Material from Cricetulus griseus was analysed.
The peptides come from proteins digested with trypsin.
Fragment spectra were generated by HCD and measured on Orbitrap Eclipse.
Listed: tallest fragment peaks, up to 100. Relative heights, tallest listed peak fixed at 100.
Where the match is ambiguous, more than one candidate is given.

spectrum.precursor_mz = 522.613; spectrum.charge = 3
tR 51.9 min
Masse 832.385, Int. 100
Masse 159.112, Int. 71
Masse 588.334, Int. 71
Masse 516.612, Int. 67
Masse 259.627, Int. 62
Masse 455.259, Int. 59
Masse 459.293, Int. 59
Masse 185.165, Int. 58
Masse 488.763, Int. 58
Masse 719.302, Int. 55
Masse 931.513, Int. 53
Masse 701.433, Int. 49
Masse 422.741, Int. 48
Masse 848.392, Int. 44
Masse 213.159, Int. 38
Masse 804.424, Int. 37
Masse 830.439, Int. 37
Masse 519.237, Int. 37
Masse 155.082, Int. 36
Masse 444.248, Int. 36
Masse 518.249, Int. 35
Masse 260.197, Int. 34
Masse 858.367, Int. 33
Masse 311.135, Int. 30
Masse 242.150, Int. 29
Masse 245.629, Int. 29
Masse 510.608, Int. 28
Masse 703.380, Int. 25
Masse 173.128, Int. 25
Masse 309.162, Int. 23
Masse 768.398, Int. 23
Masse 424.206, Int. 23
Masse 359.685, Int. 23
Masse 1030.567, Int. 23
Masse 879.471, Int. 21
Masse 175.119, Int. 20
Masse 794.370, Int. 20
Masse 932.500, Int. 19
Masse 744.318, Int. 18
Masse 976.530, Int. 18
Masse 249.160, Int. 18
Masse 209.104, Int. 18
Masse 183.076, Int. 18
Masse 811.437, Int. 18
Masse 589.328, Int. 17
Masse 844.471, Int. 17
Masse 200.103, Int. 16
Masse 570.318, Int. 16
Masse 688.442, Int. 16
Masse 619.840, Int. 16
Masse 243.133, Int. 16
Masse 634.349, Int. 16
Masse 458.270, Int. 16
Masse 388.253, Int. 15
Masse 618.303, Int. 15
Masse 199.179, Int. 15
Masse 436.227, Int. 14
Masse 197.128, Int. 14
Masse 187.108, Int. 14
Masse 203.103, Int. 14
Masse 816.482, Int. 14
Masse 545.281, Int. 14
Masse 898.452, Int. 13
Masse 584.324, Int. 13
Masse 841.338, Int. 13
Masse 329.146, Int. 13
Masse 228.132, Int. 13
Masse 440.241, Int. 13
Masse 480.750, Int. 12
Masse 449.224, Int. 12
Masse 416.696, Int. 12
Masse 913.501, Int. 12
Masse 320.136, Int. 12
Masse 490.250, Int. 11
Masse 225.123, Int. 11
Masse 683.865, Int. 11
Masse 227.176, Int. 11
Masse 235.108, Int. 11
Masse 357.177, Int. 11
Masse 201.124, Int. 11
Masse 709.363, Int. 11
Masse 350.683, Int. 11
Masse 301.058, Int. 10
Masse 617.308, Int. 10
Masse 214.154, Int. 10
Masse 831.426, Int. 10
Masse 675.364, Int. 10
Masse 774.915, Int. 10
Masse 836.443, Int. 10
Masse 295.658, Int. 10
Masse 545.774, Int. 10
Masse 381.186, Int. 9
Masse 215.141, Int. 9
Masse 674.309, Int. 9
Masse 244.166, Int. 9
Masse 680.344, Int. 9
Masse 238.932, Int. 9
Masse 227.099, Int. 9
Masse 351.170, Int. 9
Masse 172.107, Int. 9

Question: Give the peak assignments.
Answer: y2 +LK 260.197 | y3 +Q 388.253 | y4 +A 459.293 | y5 +E 588.334 | y6 +L 701.433 | y8 +TE 931.513 | y9 +V 1030.567 | y10²⁺ +H 584.324 | y11²⁺ +A 619.840 | y12²⁺ +Q 683.865 | b2 +QA 200.103 | y5-H2O 570.318 | y8-H2O 913.501 | y12-NH3²⁺ 675.364 | b2-NH3 183.076 | b3-NH3 311.135 | b4-H2O 381.186 | b5-H2O 518.249 | b5-NH3 519.237 | b5-H2O²⁺ 259.627 | b6-H2O 617.308 | b6-NH3 618.303 | b6-H2O²⁺ 309.162 | b7-H2O²⁺ 359.685 | b8-NH3 848.392 | b8-H2O²⁺ 424.206 | b9-H2O²⁺ 480.750 | b10-H2O²⁺ 545.281 | a2 172.107 | prec-H2O³⁺ 516.612 | int EAQ 329.146 | int QAHV 436.227

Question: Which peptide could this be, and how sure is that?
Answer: QAQAHVTELEAQLK
Match confidence: 99%

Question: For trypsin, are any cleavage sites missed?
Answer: It has none.

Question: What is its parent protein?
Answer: Nuclear mitotic apparatus protein 1 (I79_017912, G3I3A8), residues 556 to 569; number of other genes with the same peptide: 4.